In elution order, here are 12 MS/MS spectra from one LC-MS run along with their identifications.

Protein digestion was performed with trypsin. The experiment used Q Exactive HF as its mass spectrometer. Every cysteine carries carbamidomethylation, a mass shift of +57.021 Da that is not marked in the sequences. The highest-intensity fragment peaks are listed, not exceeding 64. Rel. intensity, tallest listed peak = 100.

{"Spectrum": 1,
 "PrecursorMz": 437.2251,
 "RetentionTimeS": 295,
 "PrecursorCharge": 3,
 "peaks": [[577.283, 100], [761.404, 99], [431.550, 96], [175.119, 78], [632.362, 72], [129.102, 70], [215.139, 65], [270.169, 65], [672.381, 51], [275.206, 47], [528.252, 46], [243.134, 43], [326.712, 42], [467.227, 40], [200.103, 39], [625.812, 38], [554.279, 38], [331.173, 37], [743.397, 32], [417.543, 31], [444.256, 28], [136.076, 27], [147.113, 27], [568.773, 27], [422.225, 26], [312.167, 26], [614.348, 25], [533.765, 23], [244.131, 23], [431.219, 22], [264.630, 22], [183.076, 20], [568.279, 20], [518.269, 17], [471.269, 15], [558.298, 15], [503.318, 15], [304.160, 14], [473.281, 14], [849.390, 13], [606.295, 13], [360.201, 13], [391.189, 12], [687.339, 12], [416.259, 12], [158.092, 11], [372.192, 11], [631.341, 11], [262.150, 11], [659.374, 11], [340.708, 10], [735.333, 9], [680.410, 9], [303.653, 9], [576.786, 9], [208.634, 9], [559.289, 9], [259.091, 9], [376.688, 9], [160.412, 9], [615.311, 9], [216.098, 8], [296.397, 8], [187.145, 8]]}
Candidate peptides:
1. RSSINERYER - 99%
Elemental formula: C53H88N20O19
Explained intensity: 37%
Measured neutral mass: 1308.653 Da
Order not shown by the fragments: none
Interpreted peaks: [(175.119, "y1"), (304.160, "y2"), (467.227, "y3"), (312.167, "y4^2"), (376.688, "y5^2"), (533.765, "y8^2"), (577.283, "y9^2"), (331.173, "b3"), (444.256, "b4"), (558.298, "b5"), (687.339, "b6"), (422.225, "b7^2"), (568.279, "b9^2"), (158.092, "y1-NH3"), (606.295, "y4-NH3"), (303.653, "y4-NH3^2"), (849.390, "y6-NH3"), (568.773, "y9-NH3^2"), (416.259, "a4"), (431.219, "precursor-H2O^3"), (431.550, "precursor-NH3^3"), (136.076, "immonium Y")]

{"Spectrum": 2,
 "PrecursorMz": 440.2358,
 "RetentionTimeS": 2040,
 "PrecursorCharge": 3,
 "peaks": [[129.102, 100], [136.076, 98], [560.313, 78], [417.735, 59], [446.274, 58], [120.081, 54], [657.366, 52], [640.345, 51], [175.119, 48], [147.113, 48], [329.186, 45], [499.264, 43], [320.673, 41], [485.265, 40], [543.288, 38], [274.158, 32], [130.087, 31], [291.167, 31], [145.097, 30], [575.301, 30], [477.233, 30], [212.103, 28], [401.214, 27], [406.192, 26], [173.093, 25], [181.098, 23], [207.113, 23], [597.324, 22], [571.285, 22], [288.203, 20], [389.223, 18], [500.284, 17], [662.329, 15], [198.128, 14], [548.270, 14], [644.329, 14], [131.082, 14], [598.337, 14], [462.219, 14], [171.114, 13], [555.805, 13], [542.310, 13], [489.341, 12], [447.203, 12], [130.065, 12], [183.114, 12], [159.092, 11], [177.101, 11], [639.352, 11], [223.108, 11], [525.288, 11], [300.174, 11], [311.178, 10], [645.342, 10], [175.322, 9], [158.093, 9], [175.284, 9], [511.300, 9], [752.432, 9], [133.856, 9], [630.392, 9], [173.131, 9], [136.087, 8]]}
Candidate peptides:
1. KM(ox)WLSPNGTIR - 98%
Elemental formula: C58H95N17O16S
Explained intensity: 36%
Measured neutral mass: 1317.686 Da
Order not shown by the fragments: K1-W3, G8-T9
Interpreted peaks: [(175.119, "y1"), (288.203, "y2"), (446.274, "y4"), (560.313, "y5"), (657.366, "y6"), (329.186, "y6^2"), (462.219, "b3"), (575.301, "b4"), (662.329, "b5"), (158.093, "y1-NH3"), (542.310, "y5-H2O"), (543.288, "y5-NH3"), (639.352, "y6-H2O"), (640.345, "y6-NH3"), (320.673, "y6-NH3^2"), (511.300, "b4-CH4SO"), (598.337, "b5-CH4SO"), (644.329, "b5-H2O"), (447.203, "internal-M(ox)WL"), (159.092, "immonium W")]

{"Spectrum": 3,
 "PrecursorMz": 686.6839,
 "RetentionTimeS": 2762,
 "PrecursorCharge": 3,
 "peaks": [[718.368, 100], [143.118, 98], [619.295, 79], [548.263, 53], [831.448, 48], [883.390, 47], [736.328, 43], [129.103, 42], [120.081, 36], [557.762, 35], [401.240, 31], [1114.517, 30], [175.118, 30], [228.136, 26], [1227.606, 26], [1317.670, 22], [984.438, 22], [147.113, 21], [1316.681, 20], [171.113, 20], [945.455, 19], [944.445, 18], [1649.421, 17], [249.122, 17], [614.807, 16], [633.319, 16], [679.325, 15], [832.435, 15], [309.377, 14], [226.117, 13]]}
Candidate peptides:
1. AVGAGNSGKQEDIIVAANMGR - 90%
Elemental formula: C84H144N28O30S
Explained intensity: 57%
Measured neutral mass: 2057.030 Da
Order not shown by the fragments: A1-V2, A4-K9, Q10-D12, A17-G20
Interpreted peaks: [(175.118, "y1"), (548.263, "y5"), (619.295, "y6"), (718.368, "y7"), (831.448, "y8"), (1316.681, "y12"), (171.113, "b2"), (228.136, "b3"), (1114.517, "b12"), (557.762, "b12^2"), (1227.606, "b13"), (143.118, "a2")]

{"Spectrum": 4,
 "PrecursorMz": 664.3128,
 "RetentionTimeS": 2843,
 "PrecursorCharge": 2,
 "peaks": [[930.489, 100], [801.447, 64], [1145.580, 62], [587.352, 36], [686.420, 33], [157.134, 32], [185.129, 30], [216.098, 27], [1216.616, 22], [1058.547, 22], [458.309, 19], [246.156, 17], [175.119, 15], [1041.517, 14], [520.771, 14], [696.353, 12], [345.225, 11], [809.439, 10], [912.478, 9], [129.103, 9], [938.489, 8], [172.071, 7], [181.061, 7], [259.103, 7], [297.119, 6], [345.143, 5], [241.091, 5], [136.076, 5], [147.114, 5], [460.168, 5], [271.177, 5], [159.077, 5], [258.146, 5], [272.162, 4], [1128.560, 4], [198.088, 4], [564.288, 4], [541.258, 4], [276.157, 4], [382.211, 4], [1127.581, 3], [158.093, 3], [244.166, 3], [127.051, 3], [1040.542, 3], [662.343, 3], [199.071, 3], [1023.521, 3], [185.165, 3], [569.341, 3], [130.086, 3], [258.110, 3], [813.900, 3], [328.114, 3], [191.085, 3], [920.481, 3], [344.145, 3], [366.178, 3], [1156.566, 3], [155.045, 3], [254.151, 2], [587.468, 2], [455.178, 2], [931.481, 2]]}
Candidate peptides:
1. GNSMEIGTYVEK - 90%
Elemental formula: C56H90N14O21S
Explained intensity: 12%
Measured neutral mass: 1326.611 Da
Order not shown by the fragments: G1-N2, G7-V10
Interpreted peaks: [(147.114, "y1"), (276.157, "y2"), (696.353, "y6"), (809.439, "y7"), (938.489, "y8"), (1156.566, "y10"), (172.071, "b2"), (259.103, "b3"), (129.103, "y1-H2O"), (130.086, "y1-NH3"), (258.146, "y2-H2O"), (920.481, "y8-H2O"), (155.045, "b2-NH3"), (241.091, "b3-H2O"), (136.076, "immonium Y")]

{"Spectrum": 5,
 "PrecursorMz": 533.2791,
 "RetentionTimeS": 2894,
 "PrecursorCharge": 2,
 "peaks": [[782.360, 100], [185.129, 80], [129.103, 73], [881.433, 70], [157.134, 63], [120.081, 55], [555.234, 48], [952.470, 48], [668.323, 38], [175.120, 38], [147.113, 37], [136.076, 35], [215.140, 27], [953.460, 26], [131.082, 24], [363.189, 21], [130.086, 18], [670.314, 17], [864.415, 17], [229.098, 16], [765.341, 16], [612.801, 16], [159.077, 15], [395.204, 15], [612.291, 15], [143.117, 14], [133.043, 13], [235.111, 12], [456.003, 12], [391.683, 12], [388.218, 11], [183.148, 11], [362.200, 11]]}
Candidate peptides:
1. LAVNICYGR - 99%
Elemental formula: C46H76N14O13S
Explained intensity: 58%
Measured neutral mass: 1064.544 Da
Order not shown by the fragments: Y7-G8
Interpreted peaks: [(175.120, "y1"), (395.204, "y3"), (555.234, "y4"), (668.323, "y5"), (782.360, "y6"), (391.683, "y6^2"), (881.433, "y7"), (952.470, "y8"), (185.129, "b2"), (765.341, "y6-NH3"), (864.415, "y7-NH3"), (157.134, "a2"), (133.043, "immonium C(cam)"), (136.076, "immonium Y")]

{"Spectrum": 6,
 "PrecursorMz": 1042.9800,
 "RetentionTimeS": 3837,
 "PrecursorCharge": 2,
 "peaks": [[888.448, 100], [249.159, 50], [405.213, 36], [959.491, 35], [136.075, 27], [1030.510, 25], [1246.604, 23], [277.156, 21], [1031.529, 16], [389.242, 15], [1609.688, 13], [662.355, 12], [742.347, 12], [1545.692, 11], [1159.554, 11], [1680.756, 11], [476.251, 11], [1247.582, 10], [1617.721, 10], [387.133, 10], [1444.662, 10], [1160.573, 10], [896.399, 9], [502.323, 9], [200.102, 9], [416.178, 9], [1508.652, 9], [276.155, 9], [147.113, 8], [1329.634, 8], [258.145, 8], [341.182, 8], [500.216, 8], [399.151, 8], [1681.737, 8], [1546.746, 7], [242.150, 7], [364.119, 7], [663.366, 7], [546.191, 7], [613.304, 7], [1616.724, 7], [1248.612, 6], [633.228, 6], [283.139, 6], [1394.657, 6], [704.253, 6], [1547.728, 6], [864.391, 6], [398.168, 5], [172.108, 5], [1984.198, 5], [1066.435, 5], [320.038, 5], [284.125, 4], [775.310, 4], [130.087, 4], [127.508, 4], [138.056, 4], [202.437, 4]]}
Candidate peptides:
1. YIQATDM(ox)SEAAPECILEK - 99%
Elemental formula: C88H141N21O33S2
Explained intensity: 74%
Measured neutral mass: 2083.945 Da
Order not shown by the fragments: Y1-I2, D6-M7, P12-E13
Interpreted peaks: [(147.113, "y1"), (276.155, "y2"), (389.242, "y3"), (502.323, "y4"), (662.355, "y5"), (888.448, "y7"), (959.491, "y8"), (1030.510, "y9"), (1159.554, "y10"), (1246.604, "y11"), (1508.652, "y13"), (1609.688, "y14"), (1680.756, "y15"), (277.156, "b2"), (405.213, "b3"), (476.251, "b4"), (130.087, "y1-NH3"), (258.145, "y2-H2O"), (1329.634, "y12-CH4SO"), (1444.662, "y13-CH4SO"), (896.399, "y16-NH3^2"), (249.159, "a2"), (172.108, "internal-QA-CO"), (200.102, "internal-QA"), (242.150, "internal-IQ"), (364.119, "internal-TDM(ox)"), (387.133, "internal-PEC"), (416.178, "internal-QATD"), (500.216, "internal-PECI"), (613.304, "internal-PECIL"), (742.347, "internal-PECILE"), (136.075, "immonium Y")]

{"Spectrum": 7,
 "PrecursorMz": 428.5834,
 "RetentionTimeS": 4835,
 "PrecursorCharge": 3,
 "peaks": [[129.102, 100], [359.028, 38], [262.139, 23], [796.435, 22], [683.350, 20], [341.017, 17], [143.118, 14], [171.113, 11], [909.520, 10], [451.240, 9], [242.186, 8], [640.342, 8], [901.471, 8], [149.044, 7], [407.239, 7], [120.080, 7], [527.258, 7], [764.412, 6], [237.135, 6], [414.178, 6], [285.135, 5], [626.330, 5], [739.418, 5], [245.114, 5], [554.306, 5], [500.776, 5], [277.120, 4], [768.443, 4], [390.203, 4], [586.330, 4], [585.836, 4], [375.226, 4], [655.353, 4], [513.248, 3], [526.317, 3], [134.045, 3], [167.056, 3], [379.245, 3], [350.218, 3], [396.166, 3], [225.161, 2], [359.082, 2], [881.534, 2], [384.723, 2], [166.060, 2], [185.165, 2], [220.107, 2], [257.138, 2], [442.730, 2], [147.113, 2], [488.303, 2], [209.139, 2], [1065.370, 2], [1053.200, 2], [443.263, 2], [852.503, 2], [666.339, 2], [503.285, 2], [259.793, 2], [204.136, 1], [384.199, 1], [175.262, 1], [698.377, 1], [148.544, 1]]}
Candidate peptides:
1. LGLVHFEILKD - 99%
Elemental formula: C61H98N14O16
Explained intensity: 38%
Measured neutral mass: 1282.728 Da
Order not shown by the fragments: F6-E7
Interpreted peaks: [(134.045, "y1"), (262.139, "y2"), (375.226, "y3"), (488.303, "y4"), (764.412, "y6"), (901.471, "y7"), (451.240, "y7^2"), (500.776, "y8^2"), (585.836, "y10^2"), (171.113, "b2"), (796.435, "b7"), (909.520, "b8"), (245.114, "y2-NH3"), (442.730, "y7-NH3^2"), (143.118, "a2"), (768.443, "a7"), (350.218, "internal-LVH"), (390.203, "internal-FEI"), (396.166, "internal-HFE-H2O"), (407.239, "internal-GLVH"), (414.178, "internal-HFE"), (503.285, "internal-FEIL"), (513.248, "internal-VHFE"), (527.258, "internal-HFEI"), (120.080, "immonium F")]

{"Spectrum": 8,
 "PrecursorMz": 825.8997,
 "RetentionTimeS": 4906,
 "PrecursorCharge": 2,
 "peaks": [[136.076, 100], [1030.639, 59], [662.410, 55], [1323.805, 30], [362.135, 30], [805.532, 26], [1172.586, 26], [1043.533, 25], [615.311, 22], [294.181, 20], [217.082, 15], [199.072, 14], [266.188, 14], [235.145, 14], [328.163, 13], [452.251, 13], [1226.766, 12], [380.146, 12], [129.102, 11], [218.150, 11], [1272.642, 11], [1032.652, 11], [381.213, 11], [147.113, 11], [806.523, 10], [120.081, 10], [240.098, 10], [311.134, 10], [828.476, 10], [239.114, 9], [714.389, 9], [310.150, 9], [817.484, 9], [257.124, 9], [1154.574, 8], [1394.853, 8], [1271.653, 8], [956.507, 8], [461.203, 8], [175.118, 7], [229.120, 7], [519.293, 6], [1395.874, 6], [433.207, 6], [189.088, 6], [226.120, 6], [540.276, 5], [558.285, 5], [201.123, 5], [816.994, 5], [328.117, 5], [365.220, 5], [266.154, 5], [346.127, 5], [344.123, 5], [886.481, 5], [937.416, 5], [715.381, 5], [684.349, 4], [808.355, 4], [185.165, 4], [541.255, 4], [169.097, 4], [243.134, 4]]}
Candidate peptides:
1. ESYVESELVYAYAK - 99%
Elemental formula: C76H111N15O26
Explained intensity: 45%
Measured neutral mass: 1649.785 Da
Order not shown by the fragments: E1-S2, E7-L8
Interpreted peaks: [(147.113, "y1"), (218.150, "y2"), (381.213, "y3"), (452.251, "y4"), (615.311, "y5"), (714.389, "y6"), (956.507, "y8"), (1043.533, "y9"), (1172.586, "y10"), (1271.653, "y11"), (217.082, "b2"), (380.146, "b3"), (937.416, "b8"), (129.102, "y1-H2O"), (201.123, "y2-NH3"), (1154.574, "y10-H2O"), (199.072, "b2-H2O"), (362.135, "b3-H2O"), (461.203, "b4-H2O"), (189.088, "a2"), (229.120, "internal-VE"), (243.134, "internal-EL"), (328.117, "internal-ESE-H2O"), (346.127, "internal-ESE"), (136.076, "immonium Y")]

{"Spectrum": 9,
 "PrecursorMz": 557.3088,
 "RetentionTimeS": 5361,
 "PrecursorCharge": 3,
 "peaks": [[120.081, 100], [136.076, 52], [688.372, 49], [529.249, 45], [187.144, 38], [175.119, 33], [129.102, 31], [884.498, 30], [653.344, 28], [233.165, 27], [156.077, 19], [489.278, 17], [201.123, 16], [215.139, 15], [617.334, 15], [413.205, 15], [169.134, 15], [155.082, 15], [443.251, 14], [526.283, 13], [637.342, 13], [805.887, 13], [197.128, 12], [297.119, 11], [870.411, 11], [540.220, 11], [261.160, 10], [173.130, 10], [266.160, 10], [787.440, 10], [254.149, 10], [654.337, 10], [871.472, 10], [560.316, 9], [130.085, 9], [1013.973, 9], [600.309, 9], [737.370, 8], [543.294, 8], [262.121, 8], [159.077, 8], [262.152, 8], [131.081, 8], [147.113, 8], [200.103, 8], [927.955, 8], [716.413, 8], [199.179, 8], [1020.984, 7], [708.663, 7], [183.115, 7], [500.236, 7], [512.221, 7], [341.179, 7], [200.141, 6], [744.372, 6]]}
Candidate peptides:
1. TIESILEPVAQQVSR - 99%
Elemental formula: C72H124N20O25
Explained intensity: 31%
Measured neutral mass: 1668.905 Da
Order not shown by the fragments: T1-I2, E3-E7, Q12-V13
Interpreted peaks: [(175.119, "y1"), (262.152, "y2"), (489.278, "y4"), (617.334, "y5"), (688.372, "y6"), (787.440, "y7"), (884.498, "y8"), (215.139, "b2"), (600.309, "y5-NH3"), (197.128, "b2-H2O"), (413.205, "b4-H2O"), (526.283, "b5-H2O"), (187.144, "a2"), (443.251, "internal-IESI")]

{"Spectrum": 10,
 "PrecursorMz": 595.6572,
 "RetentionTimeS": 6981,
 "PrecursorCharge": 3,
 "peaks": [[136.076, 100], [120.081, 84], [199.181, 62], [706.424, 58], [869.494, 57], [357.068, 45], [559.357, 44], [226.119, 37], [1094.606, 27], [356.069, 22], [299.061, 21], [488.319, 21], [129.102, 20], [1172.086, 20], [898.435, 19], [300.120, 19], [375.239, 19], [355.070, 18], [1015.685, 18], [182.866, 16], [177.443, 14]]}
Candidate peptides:
1. ILTTDFPQYFAIVTR - 90%
Elemental formula: C85H129N19O23
Explained intensity: 69%
Measured neutral mass: 1783.950 Da
Order not shown by the fragments: I1-F6, P7-Q8, V13-R15
Interpreted peaks: [(375.239, "y3"), (488.319, "y4"), (559.357, "y5"), (706.424, "y6"), (869.494, "y7"), (1094.606, "y9"), (199.181, "a2"), (226.119, "internal-PQ"), (120.081, "immonium F"), (136.076, "immonium Y")]

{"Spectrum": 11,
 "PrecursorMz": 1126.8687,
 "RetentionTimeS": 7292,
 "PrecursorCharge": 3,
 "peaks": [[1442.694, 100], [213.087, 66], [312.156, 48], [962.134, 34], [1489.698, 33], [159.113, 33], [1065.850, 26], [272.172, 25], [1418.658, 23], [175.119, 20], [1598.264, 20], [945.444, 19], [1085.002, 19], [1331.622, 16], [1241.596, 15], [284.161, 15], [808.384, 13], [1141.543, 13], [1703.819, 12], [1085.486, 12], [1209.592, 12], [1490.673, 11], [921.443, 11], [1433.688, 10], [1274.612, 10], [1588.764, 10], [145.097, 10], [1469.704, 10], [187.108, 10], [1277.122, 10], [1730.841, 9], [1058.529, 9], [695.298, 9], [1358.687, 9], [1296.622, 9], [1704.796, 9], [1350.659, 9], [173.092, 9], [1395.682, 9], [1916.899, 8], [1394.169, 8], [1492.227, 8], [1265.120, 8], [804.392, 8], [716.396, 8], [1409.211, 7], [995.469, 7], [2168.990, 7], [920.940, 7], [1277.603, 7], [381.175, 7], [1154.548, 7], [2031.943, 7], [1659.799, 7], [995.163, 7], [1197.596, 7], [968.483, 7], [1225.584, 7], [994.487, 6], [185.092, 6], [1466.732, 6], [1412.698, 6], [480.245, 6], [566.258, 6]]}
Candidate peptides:
1. TADNCTGLQGFLIFHSFGGGTGSGFTSLLMER - 90%
Elemental formula: C148H224N40O47S2
Explained intensity: 16%
Measured neutral mass: 3377.584 Da
Order not shown by the fragments: T1-A2, D3-C5, G7-Q9, G10-I13, S16-F17, G19-T21, G22-E31
Interpreted peaks: [(175.119, "y1"), (1197.596, "y11"), (1412.698, "y14"), (1469.704, "y15"), (1703.819, "y17"), (920.940, "y18^2"), (994.487, "y19^2"), (1209.592, "y23^2"), (1358.687, "y26^2"), (1409.211, "y27^2"), (173.092, "b2"), (1395.682, "y14-NH3"), (1265.120, "y24-NH3^2"), (1154.548, "b23-H2O^2"), (145.097, "a2"), (921.443, "y18^2 iso1")]

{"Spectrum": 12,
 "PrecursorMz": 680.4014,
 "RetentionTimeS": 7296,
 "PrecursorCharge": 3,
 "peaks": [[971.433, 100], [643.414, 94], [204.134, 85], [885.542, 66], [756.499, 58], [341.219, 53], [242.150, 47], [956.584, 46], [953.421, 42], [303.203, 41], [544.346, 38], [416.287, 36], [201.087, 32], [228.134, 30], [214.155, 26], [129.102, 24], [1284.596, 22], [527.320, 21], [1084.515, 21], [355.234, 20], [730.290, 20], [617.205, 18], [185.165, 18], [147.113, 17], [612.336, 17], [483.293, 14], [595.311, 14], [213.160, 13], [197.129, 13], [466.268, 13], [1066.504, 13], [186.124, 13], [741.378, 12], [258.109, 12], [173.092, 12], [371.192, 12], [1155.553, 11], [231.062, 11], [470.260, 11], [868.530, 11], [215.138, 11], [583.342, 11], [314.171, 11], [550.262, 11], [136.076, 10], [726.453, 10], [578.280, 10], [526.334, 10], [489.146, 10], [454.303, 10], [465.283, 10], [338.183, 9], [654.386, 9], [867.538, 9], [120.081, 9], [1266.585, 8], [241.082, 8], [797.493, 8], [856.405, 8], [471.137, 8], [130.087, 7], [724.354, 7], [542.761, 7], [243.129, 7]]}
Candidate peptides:
1. LVQIEYALAAVAAGAPAVAIK - 90%
Elemental formula: C95H159N23O26
Explained intensity: 14%
Measured neutral mass: 2038.182 Da
Order not shown by the fragments: L1-V2, Y6-V11, G14-I20
Interpreted peaks: [(147.113, "y1"), (726.453, "y8"), (797.493, "y9"), (868.530, "y10"), (213.160, "b2"), (341.219, "b3"), (454.303, "b4"), (583.342, "b5"), (129.102, "y1-H2O"), (130.087, "y1-NH3"), (185.165, "a2"), (136.076, "immonium Y")]